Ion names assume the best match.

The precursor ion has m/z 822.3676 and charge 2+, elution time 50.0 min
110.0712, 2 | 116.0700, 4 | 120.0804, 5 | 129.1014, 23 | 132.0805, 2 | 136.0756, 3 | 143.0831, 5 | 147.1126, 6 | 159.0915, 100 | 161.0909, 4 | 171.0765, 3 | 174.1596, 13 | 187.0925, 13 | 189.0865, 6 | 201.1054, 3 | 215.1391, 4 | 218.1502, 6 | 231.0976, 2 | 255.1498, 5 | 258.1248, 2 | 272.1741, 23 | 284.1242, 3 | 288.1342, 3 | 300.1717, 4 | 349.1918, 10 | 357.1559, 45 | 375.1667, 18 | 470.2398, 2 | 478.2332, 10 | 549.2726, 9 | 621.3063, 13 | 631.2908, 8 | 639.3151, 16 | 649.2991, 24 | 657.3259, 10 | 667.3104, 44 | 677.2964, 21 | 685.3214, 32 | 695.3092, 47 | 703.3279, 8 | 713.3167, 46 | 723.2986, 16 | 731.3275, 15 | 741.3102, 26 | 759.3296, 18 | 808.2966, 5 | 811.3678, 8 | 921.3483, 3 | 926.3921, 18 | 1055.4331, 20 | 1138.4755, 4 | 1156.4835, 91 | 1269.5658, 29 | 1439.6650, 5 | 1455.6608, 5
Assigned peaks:
m/z 120.08: immonium F
m/z 129.10: y1-H2O
m/z 147.11: y1
m/z 159.09: immonium W
m/z 161.09: a2
m/z 171.08: b2-H2O
m/z 189.09: b2
m/z 215.14: internal IT
m/z 218.15: y2
m/z 231.10: internal TE
m/z 272.17: internal WI-CO
m/z 288.13: internal TW
m/z 300.17: internal WI
m/z 349.19: y3
m/z 357.16: b3-H2O
m/z 375.17: b3
m/z 470.24: b4-H2O
m/z 478.23: y4
m/z 549.27: y5
m/z 811.37: y7
m/z 926.39: y8
m/z 1055.43: y9
m/z 1138.48: y10-H2O
m/z 1156.48: y10
m/z 1269.57: y11
m/z 1455.66: y12
Proposed sequence: STWITEDDFAEMAK (confident, 99%)
Chemical formula: C72H106N16O26S
Mass error: +1.3 ppm
Explained intensity: 53%
Cleavages seen: 11 of 13
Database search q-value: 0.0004
Residues whose order the peaks leave open: S1-T2, D8-F9

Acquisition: Digestion: trypsin.